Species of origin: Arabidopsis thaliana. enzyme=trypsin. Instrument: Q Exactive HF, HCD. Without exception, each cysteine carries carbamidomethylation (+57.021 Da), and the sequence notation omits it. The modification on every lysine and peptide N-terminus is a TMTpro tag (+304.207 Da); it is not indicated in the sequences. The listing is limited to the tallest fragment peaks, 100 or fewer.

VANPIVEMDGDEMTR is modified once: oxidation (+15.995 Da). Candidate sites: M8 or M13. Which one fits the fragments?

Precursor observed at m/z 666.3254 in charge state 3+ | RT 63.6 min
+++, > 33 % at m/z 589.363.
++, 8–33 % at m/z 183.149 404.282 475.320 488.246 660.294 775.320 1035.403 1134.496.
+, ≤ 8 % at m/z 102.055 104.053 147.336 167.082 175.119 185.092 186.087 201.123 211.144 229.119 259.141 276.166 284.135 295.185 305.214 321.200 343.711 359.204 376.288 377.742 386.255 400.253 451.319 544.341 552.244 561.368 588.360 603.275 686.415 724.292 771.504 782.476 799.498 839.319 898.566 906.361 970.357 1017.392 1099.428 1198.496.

Take y4 at 552.244, y6 at 724.292 and y7 at 839.319: this evidence fits M13 and not M8. The site is M13, and the peptide is written VANPIVEMDGDEM[+15.9949]TR.

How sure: confident, 99%
Matched peaks:
b3	589.363
y6-CH4SO	660.294
int PI-CO	183.149
b2	475.320
b1	404.282
y9-CH4SO	1035.403
y4-CH4SO	488.246
y7-CH4SO	775.320
y8-CH4SO	906.361
y6	724.292
b5	799.498
y1	175.119
y7	839.319
a3	561.368
y4	552.244
int VE	229.119
y3-CH4SO	359.204
a1	376.288
int VE-CO	201.123
y8	970.357
b4	686.415
y2	276.166
int AN	186.087
y2-NH3	259.141
int PI	211.144
a5	771.504
cleaved tag	305.214
imm. M	104.053
imm. E	102.055
y5-CH4SO	603.275
b6	898.566
b5-NH3	782.476